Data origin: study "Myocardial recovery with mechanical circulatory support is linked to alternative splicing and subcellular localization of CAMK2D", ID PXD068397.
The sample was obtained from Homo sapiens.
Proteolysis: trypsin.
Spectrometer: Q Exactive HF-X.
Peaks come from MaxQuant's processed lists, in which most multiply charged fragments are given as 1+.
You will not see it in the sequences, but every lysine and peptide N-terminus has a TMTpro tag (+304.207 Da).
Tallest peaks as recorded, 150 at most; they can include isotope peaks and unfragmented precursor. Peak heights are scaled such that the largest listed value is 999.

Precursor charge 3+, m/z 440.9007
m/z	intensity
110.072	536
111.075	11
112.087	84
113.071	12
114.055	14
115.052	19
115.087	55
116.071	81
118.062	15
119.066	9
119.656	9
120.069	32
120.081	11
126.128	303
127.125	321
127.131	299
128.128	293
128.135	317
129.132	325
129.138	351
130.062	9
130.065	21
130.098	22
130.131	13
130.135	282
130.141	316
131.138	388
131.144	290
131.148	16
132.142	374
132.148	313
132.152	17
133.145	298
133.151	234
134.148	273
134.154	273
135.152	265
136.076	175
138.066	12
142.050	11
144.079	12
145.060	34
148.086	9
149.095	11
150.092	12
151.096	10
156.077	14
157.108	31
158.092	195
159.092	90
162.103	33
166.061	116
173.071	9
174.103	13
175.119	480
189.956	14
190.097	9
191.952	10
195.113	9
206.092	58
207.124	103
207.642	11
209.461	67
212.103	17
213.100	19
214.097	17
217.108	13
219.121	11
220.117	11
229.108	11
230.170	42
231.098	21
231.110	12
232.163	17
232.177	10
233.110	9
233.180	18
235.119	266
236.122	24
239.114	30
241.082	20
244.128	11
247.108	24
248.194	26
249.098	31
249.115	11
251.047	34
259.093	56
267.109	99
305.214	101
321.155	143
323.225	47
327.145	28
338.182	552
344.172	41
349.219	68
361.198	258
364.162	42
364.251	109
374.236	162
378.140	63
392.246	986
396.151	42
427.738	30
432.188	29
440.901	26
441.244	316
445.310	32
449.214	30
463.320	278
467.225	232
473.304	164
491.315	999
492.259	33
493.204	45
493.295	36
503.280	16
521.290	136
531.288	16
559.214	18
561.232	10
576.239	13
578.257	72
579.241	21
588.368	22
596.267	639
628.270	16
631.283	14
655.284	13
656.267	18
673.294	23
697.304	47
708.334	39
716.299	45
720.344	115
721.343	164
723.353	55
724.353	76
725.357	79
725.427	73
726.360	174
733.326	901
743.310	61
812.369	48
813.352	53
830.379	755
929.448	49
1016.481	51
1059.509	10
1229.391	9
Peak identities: {"175.119": "y1", "338.182": "y2", "467.225": "y3", "596.267": "y4", "733.326": "y5", "830.379": "y6", "929.448": "y7", "392.246": "b1", "491.315": "b2", "588.368": "b3", "725.427": "b4", "427.738": "b5++", "492.259": "b6++", "157.108": "y1-H2O", "158.092": "y1-NH3", "321.155": "y2-NH3", "449.214": "y3-H2O", "578.257": "y4-H2O", "579.241": "y4-NH3", "716.299": "y5-NH3", "812.369": "y6-H2O", "813.352": "y6-NH3", "473.304": "b2-H2O", "364.251": "a1", "463.320": "a2", "440.901": "p+++", "207.124": "int(PH-CO)", "231.098": "int(EE-CO)", "235.119": "int(PH)", "239.114": "int(HE-CO)", "241.082": "int(EE-H2O)", "249.098": "int(HE-H2O)", "259.093": "int(EE)", "267.109": "int(HE)", "364.162": "int(PHE)", "378.140": "int(HEE-H2O)", "396.151": "int(HEE)", "493.204": "int(PHEE)", "559.214": "int(HEEY)", "656.267": "int(PHEEY)", "110.072": "immonium H", "112.087": "immonium R-NH3", "136.076": "immonium Y", "305.214": "tag ion", "126.128": "reporter ion", "127.125": "reporter ion", "127.131": "reporter ion", "128.128": "reporter ion", "128.135": "reporter ion", "129.132": "reporter ion", "129.138": "reporter ion", "130.131": "reporter ion", "130.135": "reporter ion", "130.141": "reporter ion", "131.138": "reporter ion", "131.144": "reporter ion", "131.148": "reporter ion", "132.142": "reporter ion", "132.148": "reporter ion", "132.152": "reporter ion", "133.145": "reporter ion", "133.151": "reporter ion", "134.148": "reporter ion", "134.154": "reporter ion", "135.152": "reporter ion", "111.075": "immonium H iso1", "236.122": "int(PH) iso1"}
Best hit: SVPHEEYR - 99%
Chemical formula: C52[13C]7H90N14[15N]2O18 | Calculated monoisotopic mass: 1319.6795 Da | Matched intensity: 81% | Cleavages seen: 7 of 7 | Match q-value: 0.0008 | Species: Homo sapiens | Precursor neutral mass: 1319.680 Da | Order not fixed by the main ion series: none